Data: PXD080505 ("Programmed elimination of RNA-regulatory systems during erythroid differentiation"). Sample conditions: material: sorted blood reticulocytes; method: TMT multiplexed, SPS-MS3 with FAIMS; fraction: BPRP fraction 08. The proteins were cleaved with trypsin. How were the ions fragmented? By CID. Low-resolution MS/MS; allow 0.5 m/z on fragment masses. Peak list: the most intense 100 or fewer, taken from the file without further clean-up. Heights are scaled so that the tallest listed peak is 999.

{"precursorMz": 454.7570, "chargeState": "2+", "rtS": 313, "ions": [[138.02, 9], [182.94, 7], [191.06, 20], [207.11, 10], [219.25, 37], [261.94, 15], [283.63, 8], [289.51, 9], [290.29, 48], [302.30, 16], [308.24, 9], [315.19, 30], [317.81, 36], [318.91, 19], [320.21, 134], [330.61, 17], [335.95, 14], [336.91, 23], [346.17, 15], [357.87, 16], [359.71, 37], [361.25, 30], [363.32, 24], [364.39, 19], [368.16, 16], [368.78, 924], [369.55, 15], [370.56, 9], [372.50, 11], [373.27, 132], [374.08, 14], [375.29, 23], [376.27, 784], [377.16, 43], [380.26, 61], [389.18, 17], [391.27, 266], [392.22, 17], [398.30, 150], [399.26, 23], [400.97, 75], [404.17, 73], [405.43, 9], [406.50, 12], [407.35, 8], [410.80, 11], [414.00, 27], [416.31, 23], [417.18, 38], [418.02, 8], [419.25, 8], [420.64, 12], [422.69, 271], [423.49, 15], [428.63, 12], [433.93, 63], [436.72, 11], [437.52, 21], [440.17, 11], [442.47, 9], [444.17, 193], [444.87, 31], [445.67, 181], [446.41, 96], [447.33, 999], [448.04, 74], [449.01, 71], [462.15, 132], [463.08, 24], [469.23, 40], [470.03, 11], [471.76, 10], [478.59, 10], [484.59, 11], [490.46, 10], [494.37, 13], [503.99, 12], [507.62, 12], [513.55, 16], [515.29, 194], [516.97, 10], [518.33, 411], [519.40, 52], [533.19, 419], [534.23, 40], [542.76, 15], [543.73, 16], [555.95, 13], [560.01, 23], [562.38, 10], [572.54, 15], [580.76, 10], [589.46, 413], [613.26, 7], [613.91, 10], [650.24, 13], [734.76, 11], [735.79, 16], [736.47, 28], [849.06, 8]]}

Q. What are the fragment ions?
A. y1 376.27 | y2 447.33 | y3 518.33 | y4 589.46 | y5 736.47 | y5 2+ 368.78 | b3 320.21 | b4 391.27 | b5 462.15 | b6 533.19 | b4-H2O 373.27 | b5-H2O 444.17 | b6-H2O 515.29 | parent-H2O 2+ 445.67 | b4-H2O iso1 374.08 | y1 iso1 377.16 | b4 iso1 392.22 | b5 iso1 463.08 | y3 iso1 519.40 | b6 iso1 534.23

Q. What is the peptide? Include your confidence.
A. TAM[Oxidation]AAAK[TMT6plex]
Match probability: 99%
Close rivals: none found